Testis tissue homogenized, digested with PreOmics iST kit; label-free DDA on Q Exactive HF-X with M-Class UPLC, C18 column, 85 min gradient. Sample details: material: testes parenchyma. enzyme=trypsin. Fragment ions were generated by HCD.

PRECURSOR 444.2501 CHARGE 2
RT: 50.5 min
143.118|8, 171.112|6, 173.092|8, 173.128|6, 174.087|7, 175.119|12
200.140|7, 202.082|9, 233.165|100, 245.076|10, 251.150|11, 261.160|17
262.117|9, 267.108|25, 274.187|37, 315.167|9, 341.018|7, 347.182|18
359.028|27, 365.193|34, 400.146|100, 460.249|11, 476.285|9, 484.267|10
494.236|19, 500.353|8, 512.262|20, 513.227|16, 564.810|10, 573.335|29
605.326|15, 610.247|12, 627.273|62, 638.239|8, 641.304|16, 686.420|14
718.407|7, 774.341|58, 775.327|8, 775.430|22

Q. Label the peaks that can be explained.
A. 174.087 a2, 175.119 y1, 202.082 b2, 274.187 y2, 315.167 b3, 460.249 y4, 573.335 y5, 686.420 y6

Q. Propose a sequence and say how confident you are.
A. NSLLADVR - very strong, 99%
Looks chimeric with: IGLETSLR [z=2] - 171.112 b2, 476.285 y4, 605.326 y5, 718.407 y6, 775.430 y7